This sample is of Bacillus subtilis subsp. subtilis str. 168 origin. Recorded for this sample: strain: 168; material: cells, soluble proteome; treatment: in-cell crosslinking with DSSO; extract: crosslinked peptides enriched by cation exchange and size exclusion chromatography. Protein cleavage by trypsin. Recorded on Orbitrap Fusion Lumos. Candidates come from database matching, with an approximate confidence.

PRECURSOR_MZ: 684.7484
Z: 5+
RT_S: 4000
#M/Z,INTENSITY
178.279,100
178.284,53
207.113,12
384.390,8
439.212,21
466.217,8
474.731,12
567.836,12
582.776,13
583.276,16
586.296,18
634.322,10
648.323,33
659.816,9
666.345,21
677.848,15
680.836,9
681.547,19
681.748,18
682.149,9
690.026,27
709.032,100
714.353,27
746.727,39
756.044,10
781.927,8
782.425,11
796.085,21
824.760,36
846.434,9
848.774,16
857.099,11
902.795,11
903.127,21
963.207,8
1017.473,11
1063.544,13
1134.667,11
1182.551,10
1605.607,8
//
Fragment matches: 1134.667 y10, 567.836 y10++, 781.927 y13++ +HYQ, 666.345 y17+++, 690.026 y18+++ +A, 709.032 y19+++ +G, 746.727 y20+++ +L, 824.760 y22+++ +SF, 902.795 y24+++ +YA, 586.296 b5, 714.353 b6 +Q, 439.212 b7++ +Y, 474.731 b8++ +A, 1182.551 b10 +SF, 648.323 b11++ +L, 466.217 b8-NH3++, 1017.473 b9-H2O, 582.776 b10-H2O++, 583.276 b10-H2O++ 13C, 782.425 y13++ 13C, 903.127 y24+++ 13C
ID: NRDTVQYASFLGAGVYDHYQPVIVDHVISR
ID confidence: fairly confident
Not ruled out: -
Modifications: none
Molecular formula: C154H231N43O46
Calculated mass: 3418.7058 Da
Precursor mass error: -0.1 ppm
Explained intensity: 57%
Cleavages seen: 10 of 29
Protein: Probable glycine dehydrogenase (decarboxylating) subunit 1 (gcvPA, P54376)
Residues: 64-93
Organism: Bacillus subtilis
Neutral mass: 3418.706 Da
Order not shown by the fragments: N1-V5, S9-F10, G14-D17, H18-Q20, P21-R30